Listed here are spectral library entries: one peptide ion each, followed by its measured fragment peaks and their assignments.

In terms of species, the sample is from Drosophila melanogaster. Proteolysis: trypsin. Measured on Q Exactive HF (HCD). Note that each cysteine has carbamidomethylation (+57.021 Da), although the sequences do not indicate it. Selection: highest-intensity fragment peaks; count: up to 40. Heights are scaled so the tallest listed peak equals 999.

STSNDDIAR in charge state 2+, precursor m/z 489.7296
70.0660 269
72.0817 74
84.0451 177
84.0815 270
86.0973 288 immonium L/I
101.0717 156
110.0720 999
116.0711 348
129.1031 312
130.0867 124
136.0760 138
143.0817 296
147.1132 237
156.0769 421
157.1341 136
161.0927 355 a2
171.0766 185 b2-H2O
175.1194 378 y1
189.0875 240 b2
197.1297 183
215.1397 137
219.7433 334
219.7703 168
226.1559 115
244.1662 655
246.1577 151 y2
253.0943 185
301.1880 444
319.1415 257
359.2414 174 y3
420.2303 62
457.7072 374
471.3132 190
472.2982 127
474.2695 173 y4
589.2993 146 y5
662.3218 70
703.3436 224 y6
777.3375 138
790.3705 463 y7
Posterior probability: 99%

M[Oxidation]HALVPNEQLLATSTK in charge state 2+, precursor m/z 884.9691
126.1667 42
129.1024 81 y1-H2O
147.1133 71 y1
175.1187 83
177.9039 43
216.0960 38
218.8560 230
218.8826 817
221.1029 307 b2-CH4SO
236.8715 37
246.1548 150
285.1019 451 b2
292.1406 82 b3-CH4SO
299.3139 38
356.1385 715 b3
389.7050 39
398.2419 74
405.2245 54 b4-CH4SO
436.2406 62 y4
469.2213 477 b4
504.2939 169 b5-CH4SO
507.2794 90 y5
540.2988 66 a5
565.2668 51
568.1979 48
568.2906 438 b5
582.2866 66 int PNEQL
620.3593 76 y6
695.3782 56
770.4105 65
875.3969 126
1039.5135 67
1040.5325 48
1156.6097 55
1184.6642 54
1201.6406 999 y11
1300.7108 223 y12
1413.8027 89 y13
1484.8317 177 y14
1721.6504 349
Posterior probability: 99%

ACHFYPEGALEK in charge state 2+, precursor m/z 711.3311
110.0718 765 immonium H
129.1028 500 y1-H2O
130.0867 240 y1-NH3
147.1129 448 y1
183.1494 167
219.1913 216
219.2186 350
226.1555 305
240.1343 124
244.1660 999
257.1400 231 int HF-CO
258.1447 247 y2-H2O
260.1146 340
276.1561 161 y2
278.1250 226
285.1348 393 int HF
321.2297 333
339.2406 245
355.2023 228
369.1340 716 b3
389.2402 167 y3
426.1995 129
448.1996 122 int HFY
488.2089 235 a4
516.2030 429 b4
517.2988 255 y5
542.2868 139
595.7958 466 y10++
651.2729 153 a5
679.2675 379 b5
743.3956 973 y7
906.4600 749 y8
950.5302 143
1033.4219 268 b9
1049.6088 119
1053.5294 494 y9
1083.5674 451
1178.6411 401
1190.5813 142 y10
1293.7106 158
Posterior probability: 99%